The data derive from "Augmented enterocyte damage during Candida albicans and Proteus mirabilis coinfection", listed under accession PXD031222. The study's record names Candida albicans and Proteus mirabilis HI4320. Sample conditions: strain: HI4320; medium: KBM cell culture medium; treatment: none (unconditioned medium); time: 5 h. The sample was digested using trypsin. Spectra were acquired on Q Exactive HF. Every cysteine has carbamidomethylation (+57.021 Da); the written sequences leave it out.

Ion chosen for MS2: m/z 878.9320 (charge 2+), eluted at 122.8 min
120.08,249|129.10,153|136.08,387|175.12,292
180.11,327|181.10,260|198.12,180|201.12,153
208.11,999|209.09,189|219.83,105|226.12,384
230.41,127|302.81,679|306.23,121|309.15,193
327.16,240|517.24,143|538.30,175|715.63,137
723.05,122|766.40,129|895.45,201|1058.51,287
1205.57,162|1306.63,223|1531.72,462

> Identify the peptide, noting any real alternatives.
QPPQTFYEEVSLYR
Assignment confidence: 98%

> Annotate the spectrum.
  120.08 imm F
  136.08 imm Y
  175.12 y1
  198.12 a2
  201.12 SL internal
  208.11 b2-H2O
  209.09 b2-NH3
  226.12 b2
  309.15 PQT-H2O internal
  327.16 PQT internal
  538.30 y4
  766.40 y6
  895.45 y7
  1058.51 y8
  1205.57 y9
  1306.63 y10
  1531.72 y12

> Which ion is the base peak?
The signal at m/z 208.11 is annotated b2-H2O: the first 2 residues (QP), charge 1+ after loss of water.

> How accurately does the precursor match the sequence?
theoretical_mz=878.9307; error=+1.5 ppm.

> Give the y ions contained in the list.
y1, y4, y6, y7, y8, y9, y10 and y12.